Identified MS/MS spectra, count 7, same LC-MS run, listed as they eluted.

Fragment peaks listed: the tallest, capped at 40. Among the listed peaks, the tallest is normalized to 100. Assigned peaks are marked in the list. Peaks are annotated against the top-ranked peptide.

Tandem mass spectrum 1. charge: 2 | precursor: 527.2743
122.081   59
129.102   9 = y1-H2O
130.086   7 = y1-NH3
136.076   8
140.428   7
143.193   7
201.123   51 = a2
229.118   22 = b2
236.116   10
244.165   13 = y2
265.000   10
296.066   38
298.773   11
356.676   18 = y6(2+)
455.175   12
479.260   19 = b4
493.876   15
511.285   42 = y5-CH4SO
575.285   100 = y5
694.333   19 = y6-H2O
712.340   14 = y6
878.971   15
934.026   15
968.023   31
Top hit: DIIHPSM(ox)PK, 0.85
Calculated monoisotopic mass: 1052.5325 Da | Precursor mass error: +1.5 ppm | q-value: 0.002

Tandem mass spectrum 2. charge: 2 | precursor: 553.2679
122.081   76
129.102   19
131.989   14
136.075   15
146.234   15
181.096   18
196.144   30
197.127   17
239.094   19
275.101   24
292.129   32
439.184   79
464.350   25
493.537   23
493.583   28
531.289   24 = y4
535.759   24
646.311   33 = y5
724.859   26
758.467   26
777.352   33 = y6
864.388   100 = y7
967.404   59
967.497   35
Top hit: QLSMDEVQR, 0.95
Calculated monoisotopic mass: 1104.5234 Da | Precursor mass error: -1.9 ppm | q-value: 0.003

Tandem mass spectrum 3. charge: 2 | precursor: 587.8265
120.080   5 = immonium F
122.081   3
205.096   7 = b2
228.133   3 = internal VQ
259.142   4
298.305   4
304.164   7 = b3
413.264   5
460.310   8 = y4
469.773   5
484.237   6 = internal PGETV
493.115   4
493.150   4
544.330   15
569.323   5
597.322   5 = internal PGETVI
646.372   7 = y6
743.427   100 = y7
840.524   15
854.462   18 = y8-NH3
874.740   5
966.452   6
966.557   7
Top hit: FGVQPGETVIK, 0.95
Calculated monoisotopic mass: 1173.6394 Da | Precursor mass error: -0.8 ppm | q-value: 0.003

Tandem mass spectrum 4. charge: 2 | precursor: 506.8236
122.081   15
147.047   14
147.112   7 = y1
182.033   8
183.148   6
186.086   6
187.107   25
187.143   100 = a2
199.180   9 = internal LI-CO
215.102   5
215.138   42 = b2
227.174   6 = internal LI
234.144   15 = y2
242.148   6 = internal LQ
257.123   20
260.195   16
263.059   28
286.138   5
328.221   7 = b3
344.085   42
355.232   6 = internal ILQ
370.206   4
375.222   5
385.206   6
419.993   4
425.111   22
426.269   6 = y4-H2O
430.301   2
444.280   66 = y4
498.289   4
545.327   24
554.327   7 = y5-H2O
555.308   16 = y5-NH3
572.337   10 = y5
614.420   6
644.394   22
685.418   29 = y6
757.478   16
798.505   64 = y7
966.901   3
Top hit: TLILQPISK, 0.95
Calculated monoisotopic mass: 1011.6328 Da | Precursor mass error: -0.2 ppm | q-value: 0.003

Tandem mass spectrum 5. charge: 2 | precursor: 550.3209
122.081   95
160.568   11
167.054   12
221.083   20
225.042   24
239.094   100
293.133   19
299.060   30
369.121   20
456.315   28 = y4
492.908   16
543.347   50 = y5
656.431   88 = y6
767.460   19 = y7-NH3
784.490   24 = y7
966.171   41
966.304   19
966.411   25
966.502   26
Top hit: SDLQLSPVLK, 0.90
Calculated monoisotopic mass: 1098.6285 Da | Precursor mass error: -1.1 ppm | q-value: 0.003

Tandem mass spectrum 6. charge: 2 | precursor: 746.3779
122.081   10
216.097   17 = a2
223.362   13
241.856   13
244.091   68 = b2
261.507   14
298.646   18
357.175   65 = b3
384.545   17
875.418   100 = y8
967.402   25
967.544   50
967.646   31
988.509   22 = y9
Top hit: NEIFLPGEWTTGK, 0.90
Calculated monoisotopic mass: 1490.7405 Da | Precursor mass error: +0.5 ppm | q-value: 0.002

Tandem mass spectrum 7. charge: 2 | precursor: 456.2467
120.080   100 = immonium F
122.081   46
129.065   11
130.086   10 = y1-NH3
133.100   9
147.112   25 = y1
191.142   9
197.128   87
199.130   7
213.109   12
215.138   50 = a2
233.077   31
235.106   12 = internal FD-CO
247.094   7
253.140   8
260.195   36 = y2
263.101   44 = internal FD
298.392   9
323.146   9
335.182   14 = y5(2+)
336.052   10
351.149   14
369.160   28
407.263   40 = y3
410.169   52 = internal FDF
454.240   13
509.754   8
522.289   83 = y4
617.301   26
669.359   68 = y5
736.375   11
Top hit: EIFDFLK, 0.90
Calculated monoisotopic mass: 910.4800 Da | Precursor mass error: -1.3 ppm | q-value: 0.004

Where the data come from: Sample origin: Spironucleus salmonicida. The study looks at the endocytic system of Giardia lamblia and related metamonads, including clathrin heavy chain (CHC) and light chain across lineages. For Spironucleus salmonicida, HA-tagged CHC interactors were identified by native (non-cross-linked) co-immunoprecipitation, with co-IPs from non-transgenic wild-type parasites as controls. The sample: extract: native anti-HA co-immunoprecipitation eluate. The digestion used trypsin. Data were collected on Orbitrap Fusion Lumos.